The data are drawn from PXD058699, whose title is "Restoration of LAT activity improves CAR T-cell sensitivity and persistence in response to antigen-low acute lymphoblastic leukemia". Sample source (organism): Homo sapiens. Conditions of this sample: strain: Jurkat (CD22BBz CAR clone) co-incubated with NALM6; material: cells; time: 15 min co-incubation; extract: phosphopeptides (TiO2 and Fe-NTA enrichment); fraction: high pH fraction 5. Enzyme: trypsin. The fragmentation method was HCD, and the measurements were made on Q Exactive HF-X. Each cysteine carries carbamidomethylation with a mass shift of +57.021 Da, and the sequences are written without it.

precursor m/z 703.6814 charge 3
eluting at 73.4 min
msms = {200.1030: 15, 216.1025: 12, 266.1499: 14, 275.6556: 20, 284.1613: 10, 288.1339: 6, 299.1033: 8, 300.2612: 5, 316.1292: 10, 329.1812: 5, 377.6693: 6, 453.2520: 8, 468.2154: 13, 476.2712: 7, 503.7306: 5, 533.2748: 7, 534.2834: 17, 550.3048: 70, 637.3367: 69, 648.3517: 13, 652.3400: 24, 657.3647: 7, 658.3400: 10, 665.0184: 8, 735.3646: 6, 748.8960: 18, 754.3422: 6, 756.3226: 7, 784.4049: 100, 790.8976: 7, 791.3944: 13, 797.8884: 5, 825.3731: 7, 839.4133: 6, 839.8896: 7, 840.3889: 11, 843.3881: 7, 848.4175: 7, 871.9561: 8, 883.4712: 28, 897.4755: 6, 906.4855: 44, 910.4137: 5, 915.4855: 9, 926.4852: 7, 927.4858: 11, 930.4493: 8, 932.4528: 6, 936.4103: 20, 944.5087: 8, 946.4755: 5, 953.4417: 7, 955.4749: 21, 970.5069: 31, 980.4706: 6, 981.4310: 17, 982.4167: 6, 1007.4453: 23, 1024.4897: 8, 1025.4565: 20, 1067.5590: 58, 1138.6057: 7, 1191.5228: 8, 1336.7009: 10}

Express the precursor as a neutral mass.
(m/z − 1.00728) × 3 = 2108.022 Da.

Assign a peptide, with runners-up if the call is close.
QAPFR[+6.0201]S[+79.9663]PTAPSVFSPTGNR[+6.0201]
Confidence: 0.98

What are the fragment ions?
453.2520 -> y4, 550.3048 -> y5, 275.6556 -> y5++, 637.3367 -> y6, 784.4049 -> y7, 883.4712 -> y8, 970.5069 -> y9, 1067.5590 -> y10, 534.2834 -> y10++, 1138.6057 -> y11, 1336.7009 -> y13, 955.4749 -> y17++, 200.1030 -> b2, 533.2748 -> y5-NH3, 906.4855 -> y17-H3PO4++, 946.4755 -> y17-H2O++, 756.3226 -> b6-NH3, 953.4417 -> b8-H2O, 944.5087 -> b9-H3PO4, 1025.4565 -> b9-NH3, 266.1499 -> PSV-H2O internal, 284.1613 -> PSV internal

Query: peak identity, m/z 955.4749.
Ion: y17++. m/z: 955.4749. Corresponds to the last 17 residues (PFRSPTAPSVFSPTGNR), charge 2+.

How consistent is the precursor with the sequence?
theoretical_mz=703.6820; error=-0.9 ppm.

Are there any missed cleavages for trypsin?
It has none.